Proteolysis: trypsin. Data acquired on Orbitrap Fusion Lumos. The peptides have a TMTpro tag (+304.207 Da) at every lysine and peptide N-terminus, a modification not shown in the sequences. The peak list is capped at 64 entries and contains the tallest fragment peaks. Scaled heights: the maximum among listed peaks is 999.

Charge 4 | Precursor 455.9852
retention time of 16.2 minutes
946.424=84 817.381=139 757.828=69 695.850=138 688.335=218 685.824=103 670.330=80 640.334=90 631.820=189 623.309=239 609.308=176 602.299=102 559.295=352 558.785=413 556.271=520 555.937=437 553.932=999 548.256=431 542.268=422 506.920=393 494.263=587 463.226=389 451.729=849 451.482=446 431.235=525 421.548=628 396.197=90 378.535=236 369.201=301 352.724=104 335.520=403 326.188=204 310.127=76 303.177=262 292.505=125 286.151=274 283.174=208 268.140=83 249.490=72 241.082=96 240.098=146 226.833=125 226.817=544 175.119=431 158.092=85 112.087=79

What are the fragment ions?
112.09 [imm(R-NH3)], 158.09 [y_1-NH3], 175.12 [y_1], 249.49 [b_3^3+], 286.15 [y_2-NH3], 292.51 [b_4^3+], 303.18 [y_2], 335.52 [b_5^3+], 378.54 [b_6^3+], 421.55 [b_7^3+], 431.24 [y_3], 451.48 [precursor-H2O^4+], 451.73 [precursor-NH3^4+], 463.23 [y_10^3+], 494.26 [b_5-NH3^2+], 506.92 [b_9^3+], 542.27 [y_4-NH3], 558.79 [b_6-NH3^2+], 559.30 [y_4], 623.31 [b_7-NH3^2+], 631.82 [b_7^2+], 670.33 [y_5-H2O], 685.82 [y_10-NH3^2+], 688.34 [y_5], 695.85 [b_8^2+], 817.38 [y_6], 946.42 [y_7]

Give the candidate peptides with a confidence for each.
* ERREEEEQQQR (99%)

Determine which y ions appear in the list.
y1, y2, y3, y4, y5, y6, y7 and y10.

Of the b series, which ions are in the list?
b3, b4, b5, b6, b7, b8 and b9.

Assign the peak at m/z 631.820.
The identity of the m/z 631.820 peak is b_7^2+: the first 7 residues (ERREEEE), charge 2+.